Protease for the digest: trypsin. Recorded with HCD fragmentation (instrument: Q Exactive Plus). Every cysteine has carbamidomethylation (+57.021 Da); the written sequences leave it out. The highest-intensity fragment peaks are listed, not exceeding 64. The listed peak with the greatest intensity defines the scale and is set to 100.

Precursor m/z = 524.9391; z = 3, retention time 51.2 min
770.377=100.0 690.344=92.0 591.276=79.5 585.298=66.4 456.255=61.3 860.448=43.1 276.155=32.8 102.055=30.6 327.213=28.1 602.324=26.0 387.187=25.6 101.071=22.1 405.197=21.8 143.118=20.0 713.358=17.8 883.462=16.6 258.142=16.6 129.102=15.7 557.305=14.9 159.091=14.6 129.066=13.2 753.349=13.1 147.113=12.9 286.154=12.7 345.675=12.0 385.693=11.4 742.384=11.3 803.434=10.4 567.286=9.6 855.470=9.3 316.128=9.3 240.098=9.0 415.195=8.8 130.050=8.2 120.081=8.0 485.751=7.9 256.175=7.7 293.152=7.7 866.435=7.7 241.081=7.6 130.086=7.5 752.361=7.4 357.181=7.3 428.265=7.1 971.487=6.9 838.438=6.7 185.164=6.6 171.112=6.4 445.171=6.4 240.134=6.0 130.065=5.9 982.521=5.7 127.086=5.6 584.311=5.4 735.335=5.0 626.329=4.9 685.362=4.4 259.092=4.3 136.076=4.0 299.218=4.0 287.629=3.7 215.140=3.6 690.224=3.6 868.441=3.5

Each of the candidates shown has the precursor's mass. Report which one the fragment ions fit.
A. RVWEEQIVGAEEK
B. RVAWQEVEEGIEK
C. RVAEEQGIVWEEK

Result: C, RVAEEQGIVWEEK. The number of matched b and y ions is 5 for A, 4 for B and 19 for C.

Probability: 0.99
Annotated peaks:
y1	147.11
y2	276.16
y3	405.20
y4	591.28
y5	690.34
y5^2	345.68
y6	803.43
y7	860.45
b2	256.18
b3	327.21
b4	456.26
b5	585.30
b5^2	293.15
b6	713.36
b6^2	357.18
b7	770.38
b7^2	385.69
b8	883.46
b9	982.52
y1-H2O	129.10
y1-NH3	130.09
y2-H2O	258.14
y3-H2O	387.19
y4-NH3^2	287.63
y8-NH3	971.49
y8-H2O^2	485.75
b2-NH3^2	120.08
b5-H2O	567.29
b7-H2O	752.36
b7-NH3	753.35
b8-NH3	866.44
a3	299.22
a5	557.31
a6	685.36
a7	742.38
a8	855.47
int VA-CO	143.12
int VA	171.11
int EE-H2O	241.08
int EE	259.09
int VW	286.15
int WE	316.13
int VWE	415.20
int WEE	445.17
imm Q	101.07
imm E	102.06
imm W	159.09